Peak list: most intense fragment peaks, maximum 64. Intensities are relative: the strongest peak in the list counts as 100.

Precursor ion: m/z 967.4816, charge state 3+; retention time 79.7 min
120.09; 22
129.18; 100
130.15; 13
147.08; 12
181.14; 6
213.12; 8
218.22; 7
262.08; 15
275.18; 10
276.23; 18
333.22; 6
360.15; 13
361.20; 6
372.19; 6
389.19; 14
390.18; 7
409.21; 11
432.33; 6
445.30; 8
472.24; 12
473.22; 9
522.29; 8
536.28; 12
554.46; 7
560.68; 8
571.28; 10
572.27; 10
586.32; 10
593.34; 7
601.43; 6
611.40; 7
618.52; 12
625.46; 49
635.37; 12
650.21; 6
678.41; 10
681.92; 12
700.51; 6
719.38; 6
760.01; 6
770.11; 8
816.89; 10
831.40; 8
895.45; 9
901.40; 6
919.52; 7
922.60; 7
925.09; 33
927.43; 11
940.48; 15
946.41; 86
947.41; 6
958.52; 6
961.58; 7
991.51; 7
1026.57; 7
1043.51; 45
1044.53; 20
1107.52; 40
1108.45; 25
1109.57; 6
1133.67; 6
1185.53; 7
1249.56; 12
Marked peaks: 147.08 = y1 +K | 218.22 = y2 +A | 275.18 = y3 +G | 389.19 = y4 +N | 536.28 = y5 +M[+15.9949] | 635.37 = y6 +V | 895.45 = y8 +FI | 1107.52 = y10 +PD | 554.46 = y10^2 | 618.52 = y11^2 +K | 770.11 = y14^2 +VGF | 262.08 = b2 +NM[+15.9949] | 409.21 = b3 +F | 522.29 = b4 +I | 678.41 = b5 +R | 991.51 = b8 +PTD | 560.68 = b9^2 +E | 1249.56 = b10 +E | 625.46 = b10^2 | 681.92 = b11^2 +L | 760.01 = b13^2 +VG | 946.41 = b16^2 +FKP | 1133.67 = b19^2 +DFI | 129.18 = y1-H2O | 372.19 = y4-NH3 | 961.58 = precursor-H2O^3 | 120.09 = F immonium | 1108.45 = y10+i
Putative peptide: NM[+15.9949]FIRPTDEELVGFKPDFIVM[+15.9949]NGAK 99%
Modifications: oxidation on M2 and oxidation on M21
Chemical formula: C130H202N32O39S2
Error: -0.6 ppm
Bonds covered: 19 of 24
Measured neutral mass: 2899.423 Da
Stretches of unproven order: N1-M2, P6-D8, V12-G13, F18-I19

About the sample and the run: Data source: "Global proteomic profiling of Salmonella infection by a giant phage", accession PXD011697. Digest: trypsin. The mass spectrometer used for acquisition was Orbitrap Fusion Lumos. MS2 resolution: low (0.5 m/z tolerance).